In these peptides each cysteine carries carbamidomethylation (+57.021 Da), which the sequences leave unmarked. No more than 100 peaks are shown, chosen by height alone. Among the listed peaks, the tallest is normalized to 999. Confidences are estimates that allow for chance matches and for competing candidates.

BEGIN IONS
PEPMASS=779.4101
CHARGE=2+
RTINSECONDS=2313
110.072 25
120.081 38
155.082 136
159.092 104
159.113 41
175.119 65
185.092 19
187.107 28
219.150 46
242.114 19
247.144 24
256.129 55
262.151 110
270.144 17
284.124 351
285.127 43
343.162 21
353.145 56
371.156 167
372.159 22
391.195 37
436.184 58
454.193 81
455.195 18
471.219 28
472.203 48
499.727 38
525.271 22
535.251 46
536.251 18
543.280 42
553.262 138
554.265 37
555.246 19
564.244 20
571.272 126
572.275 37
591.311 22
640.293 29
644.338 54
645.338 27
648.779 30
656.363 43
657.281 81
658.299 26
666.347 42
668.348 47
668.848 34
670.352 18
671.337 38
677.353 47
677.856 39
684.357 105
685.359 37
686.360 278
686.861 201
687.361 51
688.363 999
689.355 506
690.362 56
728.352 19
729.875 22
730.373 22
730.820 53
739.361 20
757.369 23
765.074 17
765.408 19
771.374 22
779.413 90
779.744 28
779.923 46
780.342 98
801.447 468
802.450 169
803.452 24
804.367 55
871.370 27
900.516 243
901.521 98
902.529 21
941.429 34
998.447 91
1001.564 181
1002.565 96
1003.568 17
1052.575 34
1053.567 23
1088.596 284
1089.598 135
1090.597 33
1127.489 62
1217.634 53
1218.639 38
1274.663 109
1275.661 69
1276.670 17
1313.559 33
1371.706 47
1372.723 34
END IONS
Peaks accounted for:
m/z 155.082: int PG
m/z 159.113: a2
m/z 175.119: y1
m/z 185.092: int SP
m/z 187.107: b2
m/z 242.114: int SPG
m/z 262.151: y2
m/z 284.124: int PGE
m/z 285.127: int PGE isotope
m/z 371.156: int SPGE
m/z 372.159: int SPGE isotope
m/z 391.195: y3
m/z 472.203: int PGEST
m/z 571.272: int PGESTV
m/z 572.275: int PGESTV isotope
m/z 591.311: y5
m/z 640.293: b7-H2O
m/z 658.299: b7
m/z 670.352: y6-H2O
m/z 671.337: y6-NH3
m/z 677.353: y13-H2O++
m/z 677.856: y13-H2O++ isotope
m/z 686.360: y13++
m/z 686.861: y13++ isotope
m/z 687.361: y13++ 2nd isotope
m/z 688.363: y6
m/z 729.875: y14++
m/z 730.373: y14++ isotope
m/z 739.361: b8-H2O
m/z 757.369: b8
m/z 779.413: precursor++
m/z 801.447: y7
m/z 802.450: y7 isotope
m/z 803.452: y7 2nd isotope
m/z 900.516: y8
m/z 901.521: y8 isotope
m/z 902.529: y8 2nd isotope
m/z 1001.564: y9
m/z 1002.565: y9 isotope
m/z 1003.568: y9 2nd isotope
m/z 1088.596: y10
m/z 1089.598: y10 isotope
m/z 1090.597: y10 2nd isotope
m/z 1217.634: y11
m/z 1218.639: y11 isotope
m/z 1274.663: y12
m/z 1275.661: y12 isotope
m/z 1276.670: y12 2nd isotope
m/z 1371.706: y13
Rank 1: VSPGESTVIPTVESR, probability 99%
Modified residues: none; Elemental formula: C66H112N18O25; Bond coverage: 13 of 14; Order not fixed by the main ion series: T11-V12
Further peaks fit a co-eluting peptide: VFWEGHDPTQGMR [z=2] - b2 247.144, y7 804.367, b7 871.370, y8 941.429, y9 998.447, y10 1127.489

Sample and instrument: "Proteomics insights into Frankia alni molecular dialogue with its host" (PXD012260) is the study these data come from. Sample origin: Frankia alni ACN14a. Conditions of this sample: strain: ACN14a. Digested with trypsin. The experiment used Q Exactive as its mass spectrometer.